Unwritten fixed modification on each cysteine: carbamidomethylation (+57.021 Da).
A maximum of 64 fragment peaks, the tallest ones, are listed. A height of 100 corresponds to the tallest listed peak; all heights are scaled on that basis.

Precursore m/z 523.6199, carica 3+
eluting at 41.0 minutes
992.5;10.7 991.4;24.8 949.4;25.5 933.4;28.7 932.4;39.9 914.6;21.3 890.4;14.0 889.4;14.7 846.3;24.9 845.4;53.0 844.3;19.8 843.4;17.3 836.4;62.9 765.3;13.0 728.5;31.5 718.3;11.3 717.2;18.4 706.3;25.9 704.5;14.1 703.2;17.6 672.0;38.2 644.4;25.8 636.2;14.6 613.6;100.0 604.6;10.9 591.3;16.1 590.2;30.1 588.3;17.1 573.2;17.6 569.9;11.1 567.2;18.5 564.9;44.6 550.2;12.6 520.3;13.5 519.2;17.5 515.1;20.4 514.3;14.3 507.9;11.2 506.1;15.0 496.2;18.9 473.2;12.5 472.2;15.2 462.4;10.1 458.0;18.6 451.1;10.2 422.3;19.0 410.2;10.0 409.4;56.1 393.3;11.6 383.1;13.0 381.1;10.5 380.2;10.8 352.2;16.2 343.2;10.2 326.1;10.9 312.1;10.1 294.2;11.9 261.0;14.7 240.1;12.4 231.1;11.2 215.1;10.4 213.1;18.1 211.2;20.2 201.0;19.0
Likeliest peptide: ETIPTIAHGVVFER (confidence 0.99)
Modifications: none; Molecular formula: C71H113N19O21; Monoisotopic mass: 1567.8358 Da; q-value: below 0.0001; Neutral mass: 1567.838 Da; Order taken from the database: E1-T2, T5-I6, G9-V10, F12-R14
Peak assignments:
992.5;10.7[none] 991.4;24.8[none] 949.4;25.5[none] 933.4;28.7[none] 932.4;39.9[none] 914.6;21.3[y8] 890.4;14.0[none] 889.4;14.7[none] 846.3;24.9[none] 845.4;53.0[none] 844.3;19.8[none] 843.4;17.3[y7] 836.4;62.9[none] 765.3;13.0[none] 728.5;31.5[none] 718.3;11.3[none] 717.2;18.4[none] 706.3;25.9[y6] 704.5;14.1[none] 703.2;17.6[none] 672.0;38.2[none] 644.4;25.8[none] 636.2;14.6[none] 613.6;100.0[y11(2+)] 604.6;10.9[none] 591.3;16.1[none] 590.2;30.1[none] 588.3;17.1[none] 573.2;17.6[none] 569.9;11.1[none] 567.2;18.5[none] 564.9;44.6[y10(2+)] 550.2;12.6[y4] 520.3;13.5[none] 519.2;17.5[none] 515.1;20.4[none] 514.3;14.3[y9(2+) or a5] 507.9;11.2[none] 506.1;15.0[none] 496.2;18.9[none] 473.2;12.5[none] 472.2;15.2[none] 462.4;10.1[none] 458.0;18.6[y8(2+)] 451.1;10.2[y3] 422.3;19.0[y7(2+)] 410.2;10.0[none] 409.4;56.1[y11(3+)] 393.3;11.6[none] 383.1;13.0[none] 381.1;10.5[none] 380.2;10.8[none] 352.2;16.2[none] 343.2;10.2[none] 326.1;10.9[b3-18] 312.1;10.1[none] 294.2;11.9[none] 261.0;14.7[none] 240.1;12.4[none] 231.1;11.2[b2] 215.1;10.4[none] 213.1;18.1[b2-18] 211.2;20.2[none] 201.0;19.0[none]

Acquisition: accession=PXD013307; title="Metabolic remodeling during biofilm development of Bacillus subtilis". Taxonomy: Bacillus subtilis subsp. subtilis NCIB 3610 = ATCC 6051 = DSM 10. The sample: strain: NCIB 3610; material: pellicle biofilm cells; time: 32 h. The protease here was trypsin. The fragmentation method was HCD. MS2 resolution: low (0.5 m/z tolerance).